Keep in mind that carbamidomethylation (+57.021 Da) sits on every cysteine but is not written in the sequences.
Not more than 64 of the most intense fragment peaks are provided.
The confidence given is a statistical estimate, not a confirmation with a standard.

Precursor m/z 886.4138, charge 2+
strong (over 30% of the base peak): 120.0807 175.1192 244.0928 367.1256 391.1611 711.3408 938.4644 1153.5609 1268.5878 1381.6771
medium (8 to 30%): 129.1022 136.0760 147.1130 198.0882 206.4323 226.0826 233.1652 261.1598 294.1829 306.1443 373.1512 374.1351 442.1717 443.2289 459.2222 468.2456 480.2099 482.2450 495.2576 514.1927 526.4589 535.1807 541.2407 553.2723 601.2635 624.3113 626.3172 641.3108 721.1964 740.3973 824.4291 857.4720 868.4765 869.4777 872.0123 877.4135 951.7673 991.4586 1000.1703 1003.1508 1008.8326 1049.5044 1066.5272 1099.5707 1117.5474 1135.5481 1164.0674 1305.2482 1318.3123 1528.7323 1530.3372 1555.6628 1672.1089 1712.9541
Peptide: QDFLDSQNLSAYNTR
Chance of being right: 99%
Theoretical neutral mass: 1770.8173 Da; Error: -2.4 ppm; Bonds covered: 11 of 14; Organism: Homo sapiens; Observed mass: 1770.813 Da; Order taken from the database: Q1-D2, Y12-T14
Interpreted peaks: 120.0807 [imm. F] | 136.0760 [imm. Y] | 175.1192 [y1] | 226.0826 [b2-H2O] | 233.1652 [FL-CO internal] | 244.0928 [b2] | 261.1598 [FL internal] | 373.1512 [b3-H2O] | 374.1351 [b3-NH3] | 391.1611 [b3] | 553.2723 [y4] | 601.2635 [b5-H2O] | 624.3113 [y5] | 711.3408 [y6] | 824.4291 [y7] | 877.4135 [prec-H2O^2+] | 938.4644 [y8] | 1049.5044 [y9-NH3] | 1066.5272 [y9] | 1135.5481 [y10-H2O] | 1153.5609 [y10] | 1268.5878 [y11] | 1381.6771 [y12] | 1528.7323 [y13]

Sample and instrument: In terms of species, the sample is from Homo sapiens. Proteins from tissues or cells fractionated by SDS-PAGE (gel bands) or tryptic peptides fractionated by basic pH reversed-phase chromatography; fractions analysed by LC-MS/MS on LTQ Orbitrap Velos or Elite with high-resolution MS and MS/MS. Sample conditions: clinical group: histologically normal; time: adult; material: CD4+ T cells; extract: basic reversed-phase peptide fractionation; method: basic reversed-phase fractionation, LTQ Orbitrap Elite; fraction: 02. Fragmentation used: HCD.